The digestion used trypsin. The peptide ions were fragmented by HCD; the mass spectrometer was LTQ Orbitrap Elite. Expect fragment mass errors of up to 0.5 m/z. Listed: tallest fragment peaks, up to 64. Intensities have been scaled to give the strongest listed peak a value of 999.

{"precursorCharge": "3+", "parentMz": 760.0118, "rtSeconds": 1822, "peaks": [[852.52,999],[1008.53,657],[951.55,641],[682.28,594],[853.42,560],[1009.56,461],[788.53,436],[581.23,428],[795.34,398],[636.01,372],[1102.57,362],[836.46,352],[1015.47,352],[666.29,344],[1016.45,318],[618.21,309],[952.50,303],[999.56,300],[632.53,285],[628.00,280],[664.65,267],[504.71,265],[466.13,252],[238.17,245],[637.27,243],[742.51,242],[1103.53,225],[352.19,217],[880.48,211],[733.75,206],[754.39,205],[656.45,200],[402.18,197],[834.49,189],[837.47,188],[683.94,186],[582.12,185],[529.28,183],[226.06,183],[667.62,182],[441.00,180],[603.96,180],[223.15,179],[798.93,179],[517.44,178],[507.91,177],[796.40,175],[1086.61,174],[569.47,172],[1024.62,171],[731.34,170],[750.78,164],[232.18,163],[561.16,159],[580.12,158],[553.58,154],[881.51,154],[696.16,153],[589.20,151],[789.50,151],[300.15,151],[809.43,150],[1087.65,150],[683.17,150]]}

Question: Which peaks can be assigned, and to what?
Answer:
y2: 232.18
y4: 466.13
y5: 581.23
y6: 682.28
y7: 795.34
y8: 852.52
y9: 1015.47
y10: 1102.57
y12^2: 636.01
y13^2: 664.65
b3: 352.19
b7: 809.43
b8: 880.48
b8^2: 441.00
b9: 951.55
b10: 1008.53
b10^2: 504.71
b11^2: 553.58
b12^2: 589.20
b13^2: 632.53
b15^2: 742.51
b16^2: 798.93
y8-H2O: 834.49
parent-H2O^3: 754.39
y5+i: 582.12
y6+i: 683.17
y7+i: 796.40
y8+i: 853.42
b9+i: 952.50
b10+i: 1009.56
y10+i: 1103.53

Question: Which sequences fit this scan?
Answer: TLHPDNMAAGPASYGLTDSM[Oxidation]GR, very strong

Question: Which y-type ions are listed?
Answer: y2, y4, y5, y6, y7, y8, y9, y10, y12 and y13.

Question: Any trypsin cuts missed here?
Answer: There are none.

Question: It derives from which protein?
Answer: GGGtGRT protein (Ccel_0323, B8I5P3, Ruminiclostridium cellulolyticum), residues 265 to 286.

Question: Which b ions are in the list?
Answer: b3, b7, b8, b9, b10, b11, b12, b13, b15 and b16.